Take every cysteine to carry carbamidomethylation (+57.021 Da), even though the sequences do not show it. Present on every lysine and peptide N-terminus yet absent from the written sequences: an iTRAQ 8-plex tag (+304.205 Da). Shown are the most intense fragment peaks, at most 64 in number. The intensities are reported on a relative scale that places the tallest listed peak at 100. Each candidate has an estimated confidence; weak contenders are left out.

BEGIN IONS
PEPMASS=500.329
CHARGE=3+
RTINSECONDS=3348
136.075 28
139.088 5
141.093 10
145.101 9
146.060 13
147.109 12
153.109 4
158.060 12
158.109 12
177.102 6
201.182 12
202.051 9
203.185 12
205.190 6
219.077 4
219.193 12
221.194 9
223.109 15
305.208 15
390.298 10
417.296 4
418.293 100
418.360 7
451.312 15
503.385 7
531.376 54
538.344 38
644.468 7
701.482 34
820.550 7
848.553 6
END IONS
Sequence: LIIGFISK
Estimated probability: 0.99
Close rivals: n/a
PTMs: only the fixed ones; Chemical formula: C58[13C]14H123N15[15N]2O16; Calculated mass: 1497.9744 Da; Explained intensity: 59%; Residues the ladder does not order: none
Peaks accounted for: {"y1": 451.312, "y2": 538.344, "b1": 418.293, "b2": 531.376, "b3": 644.468, "b4": 701.482, "b5": 848.553, "a1": 390.298, "a2": 503.385, "a5": 820.550, "whole tag": 305.208}

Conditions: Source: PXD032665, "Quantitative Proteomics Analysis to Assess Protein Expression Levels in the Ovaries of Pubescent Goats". The sample is from Capra hircus. Recorded for this sample: strain: Anhui white goat; material: ovary; itraq mix: prepubertal and pubertal ovaries. Enzyme: trypsin. Acquired on Q Exactive HF.